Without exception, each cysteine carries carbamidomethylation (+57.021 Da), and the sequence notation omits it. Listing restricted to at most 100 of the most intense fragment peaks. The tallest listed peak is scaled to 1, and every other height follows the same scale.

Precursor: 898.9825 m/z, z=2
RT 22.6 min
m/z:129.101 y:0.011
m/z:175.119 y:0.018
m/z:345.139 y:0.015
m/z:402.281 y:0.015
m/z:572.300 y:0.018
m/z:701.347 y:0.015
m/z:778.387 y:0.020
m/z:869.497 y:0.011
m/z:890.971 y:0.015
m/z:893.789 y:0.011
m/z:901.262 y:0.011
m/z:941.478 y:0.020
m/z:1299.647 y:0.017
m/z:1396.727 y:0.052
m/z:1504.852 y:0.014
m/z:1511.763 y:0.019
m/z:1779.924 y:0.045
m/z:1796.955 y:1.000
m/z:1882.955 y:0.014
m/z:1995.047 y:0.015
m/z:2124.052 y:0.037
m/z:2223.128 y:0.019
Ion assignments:
mz,ion
175.119,y1
1504.852,y13
1796.955,precursor
Best candidate: YEGGREHVAHLLFLR
Match confidence: 60%
Precursor neutral mass: 1795.950 Da

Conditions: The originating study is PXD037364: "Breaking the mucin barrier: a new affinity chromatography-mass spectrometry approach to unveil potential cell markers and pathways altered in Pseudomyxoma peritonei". Species in the dataset: Homo sapiens and Trypanosoma cruzi cruzi. Mucin homogenised, Con A then albumin/IgG depletion columns, acetone precipitation, EasyPep trypsin digestion; nanoLC on TripleTOF 6600+, pooled DDA runs for spectral library, samples by SWATH DIA. Proteins were subjected to digestion with trypsin. The mass spectrometer was TripleTOF 6600.